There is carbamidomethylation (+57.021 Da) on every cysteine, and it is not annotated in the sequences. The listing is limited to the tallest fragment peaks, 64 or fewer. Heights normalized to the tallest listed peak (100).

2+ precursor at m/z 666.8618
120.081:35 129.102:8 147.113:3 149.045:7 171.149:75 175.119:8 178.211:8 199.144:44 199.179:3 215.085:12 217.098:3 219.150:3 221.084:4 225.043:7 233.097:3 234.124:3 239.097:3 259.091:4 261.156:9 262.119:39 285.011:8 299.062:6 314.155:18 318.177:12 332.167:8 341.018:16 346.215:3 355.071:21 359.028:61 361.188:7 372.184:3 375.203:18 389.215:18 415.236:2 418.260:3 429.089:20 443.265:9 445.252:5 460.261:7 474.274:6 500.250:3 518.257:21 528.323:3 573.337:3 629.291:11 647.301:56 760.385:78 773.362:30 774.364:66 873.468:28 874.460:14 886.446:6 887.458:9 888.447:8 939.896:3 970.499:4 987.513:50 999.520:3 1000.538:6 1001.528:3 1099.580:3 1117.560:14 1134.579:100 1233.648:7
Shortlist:
1. VVFNLIEEAGNK	almost certain, 99%
Elemental formula: C60H97N15O19 | Mass error: +0.4 ppm | Bond coverage: 11 of 11 | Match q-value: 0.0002 | From protein: DNA-directed RNA polymerase III subunit RPC6 (LOC113504760, A0A7E5WQG1) | Residues: 85-96 | Protein's organism: Trichoplusia ni | Residues whose order the peaks leave open: none
Ion assignments: 147.113: y1, 261.156: y2, 318.177: y3, 389.215: y4, 518.257: y5, 647.301: y6, 760.385: y7, 873.468: y8, 987.513: y9, 1134.579: y10, 1233.648: y11, 199.144: b2, 346.215: b3, 573.337: b5, 129.102: y1-H2O, 372.184: y4-NH3, 500.250: y5-H2O, 629.291: y6-H2O, 1117.560: y10-NH3, 171.149: a2, 234.124: FN-CO internal, 259.091: EE internal, 262.119: FN internal, 361.188: VFN internal, 375.203: FNL internal, 474.274: VFNL internal, 120.081: immonium F

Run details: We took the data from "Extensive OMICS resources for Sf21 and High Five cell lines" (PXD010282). Species listed for the study: Spodoptera frugiperda and Trichoplusia ni. Conditions of this sample: strain: High Five; material: cells; extract: tryptic peptides, high pH reversed-phase prefractionated; method: MaxQuant Andromeda peak list, HCD FTMS. Proteins were cut into peptides with trypsin. Fragment peaks have been charge-reduced to 1+ wherever their charge could be determined.